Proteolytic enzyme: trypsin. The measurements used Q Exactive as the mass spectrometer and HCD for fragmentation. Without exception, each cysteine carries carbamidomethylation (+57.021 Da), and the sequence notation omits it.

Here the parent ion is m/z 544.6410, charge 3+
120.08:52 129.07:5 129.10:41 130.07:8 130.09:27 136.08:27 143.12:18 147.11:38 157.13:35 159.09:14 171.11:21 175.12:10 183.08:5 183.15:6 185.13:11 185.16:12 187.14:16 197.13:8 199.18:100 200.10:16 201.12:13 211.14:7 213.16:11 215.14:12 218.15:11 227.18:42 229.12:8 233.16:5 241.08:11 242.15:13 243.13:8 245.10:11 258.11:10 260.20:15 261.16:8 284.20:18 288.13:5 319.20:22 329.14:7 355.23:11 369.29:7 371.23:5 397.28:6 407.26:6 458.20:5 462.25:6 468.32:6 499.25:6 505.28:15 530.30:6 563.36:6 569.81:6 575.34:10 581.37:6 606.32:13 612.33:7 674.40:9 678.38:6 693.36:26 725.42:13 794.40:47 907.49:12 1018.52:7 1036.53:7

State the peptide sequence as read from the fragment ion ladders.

From precursor m/z 544.6410 and charge 3+, the neutral mass comes to 1630.901 Da.

y series from the C-terminal end, starting value H2O + H+ (19.018):
y1 147.11: +128.09 = K
y2 218.15: +71.04 = A
y3 319.20: +101.05 = T
y4 505.28: +186.08 = W
y5 606.32: +101.04 = T
y6 693.36: +87.04 = S
y7 794.40: +101.04 = T
y8 907.49: +113.09 = L/I
y9 1036.53: +129.04 = E
Whole peptide (MH+) minus the last y ion: 595.38 = an unread stretch

b ions in order from the N-terminus, measured from a proton (1.007):
b2 227.18: +226.17 = a gap consistent with L/I + L/I
b3 284.20: +57.02 = G
b4 397.28: +113.08 = L/I
b5 468.32: +71.04 = A
b7 725.42: +257.10 = a mass that would fit A + W, or C(+57.02) + P, or E + Q

From b 468.32, y 1036.53 and the neutral mass: 128.07 = Q

These steps get as far as [226.17]GLAQELTSTWTAK, leaving the gaps open. Mass does not tell L from I, so L stands for either.

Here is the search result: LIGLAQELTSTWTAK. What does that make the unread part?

- LI: calculated 226.168, observed 226.17
The peptide's calculated mass is 1630.893 Da.

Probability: 99%
Peak labels: 199.18: a2, 794.40: y7, 227.18: b2, 129.10: y1-H2O, 147.11: y1, 157.13: int LA-CO, 130.09: y1-NH3, 693.36: y6, 319.20: y3, 171.11: int IG, 143.12: int IG-CO, 284.20: b3, 187.14: int LT-CO, 200.10: int AQ, 505.28: y4, 159.09: Imm-W, 201.12: y2-NH3, 725.42: b7, 606.32: y5, 242.15: int GLA, 215.14: int LT, 907.49: y8, 355.23: int IGLA, 218.15: y2, 185.13: int LA, 258.11: int QE, 197.13: int LT-H2O, 243.13: int EL, 369.29: a4, 1018.52: y9-H2O, 329.14: int AQE, 1036.53: y9, 468.32: b5, 397.28: b4, 288.13: int TW